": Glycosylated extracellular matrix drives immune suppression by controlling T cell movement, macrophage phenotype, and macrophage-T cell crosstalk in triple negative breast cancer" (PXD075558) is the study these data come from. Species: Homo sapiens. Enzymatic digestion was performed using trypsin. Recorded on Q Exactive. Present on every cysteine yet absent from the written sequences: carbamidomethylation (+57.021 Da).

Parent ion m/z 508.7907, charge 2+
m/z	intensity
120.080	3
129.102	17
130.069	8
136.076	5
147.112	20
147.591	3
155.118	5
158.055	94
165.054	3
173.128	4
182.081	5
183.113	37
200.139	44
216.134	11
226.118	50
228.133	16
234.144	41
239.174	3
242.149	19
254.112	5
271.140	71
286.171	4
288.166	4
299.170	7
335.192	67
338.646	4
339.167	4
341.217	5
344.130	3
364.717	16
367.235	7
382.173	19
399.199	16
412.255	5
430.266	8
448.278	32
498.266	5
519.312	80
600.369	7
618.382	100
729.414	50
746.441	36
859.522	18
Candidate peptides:
1. [+43.0058]-NLQVALTSK | 0.85
Mods: carbamylation on the N-terminus
Formula: C43H77N13O15
Calculated monoisotopic mass: 1015.5662 Da
Share of listed intensity explained: 84%
Backbone bonds with an ion: 8 of 8
Source protein: Collagen alpha-3(VI) chain (COL6A3, P12111)
Protein's organism: Homo sapiens
Ion assignments:
- 129.102: y1-H2O
- 147.112: y1
- 158.055: b1
- 200.139: internal-QV-CO
- 216.134: y2-H2O
- 228.133: internal-QV
- 234.144: y2
- 242.149: internal-LQ
- 254.112: b2-NH3
- 271.140: b2
- 299.170: internal-QVA
- 335.192: y3
- 341.217: internal-LQV
- 364.717: y7-H2O(2+)
- 382.173: b3-NH3
- 399.199: b3
- 412.255: internal-LQVA
- 430.266: y8(2+)
- 448.278: y4
- 498.266: b4
- 519.312: y5
- 600.369: y6-H2O
- 618.382: y6
- 729.414: y7-NH3
- 746.441: y7
- 859.522: y8